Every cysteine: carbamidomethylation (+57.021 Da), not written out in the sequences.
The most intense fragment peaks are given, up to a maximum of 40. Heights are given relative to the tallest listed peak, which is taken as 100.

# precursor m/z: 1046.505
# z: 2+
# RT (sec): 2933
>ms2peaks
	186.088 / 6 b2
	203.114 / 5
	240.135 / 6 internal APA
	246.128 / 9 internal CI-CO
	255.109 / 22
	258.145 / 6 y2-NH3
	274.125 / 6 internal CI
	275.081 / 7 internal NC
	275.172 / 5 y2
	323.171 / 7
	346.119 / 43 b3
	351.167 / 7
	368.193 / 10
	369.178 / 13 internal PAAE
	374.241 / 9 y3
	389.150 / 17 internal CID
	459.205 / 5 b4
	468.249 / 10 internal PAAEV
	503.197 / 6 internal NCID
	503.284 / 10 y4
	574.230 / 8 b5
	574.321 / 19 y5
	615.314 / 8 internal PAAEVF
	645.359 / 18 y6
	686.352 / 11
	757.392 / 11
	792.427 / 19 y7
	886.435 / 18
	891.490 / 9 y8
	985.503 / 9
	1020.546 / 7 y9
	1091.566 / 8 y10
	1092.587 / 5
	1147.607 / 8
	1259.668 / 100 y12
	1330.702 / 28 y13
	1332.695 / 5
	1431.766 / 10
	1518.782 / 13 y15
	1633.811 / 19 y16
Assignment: ANCIDSTAPAAEVFAAEVQK [0.99]
Modifications: only the fixed ones | Theoretical neutral mass: 2090.9943 Da | Matched intensity: 76% | Protein's organism: Gibberella zeae | Neutral mass: 2090.995 Da

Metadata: The sample under study is from Fusarium graminearum. Recorded for this sample: extract: stress granule-enriched fraction. Enzyme used for proteolysis: trypsin. Acquisition was done on Q Exactive.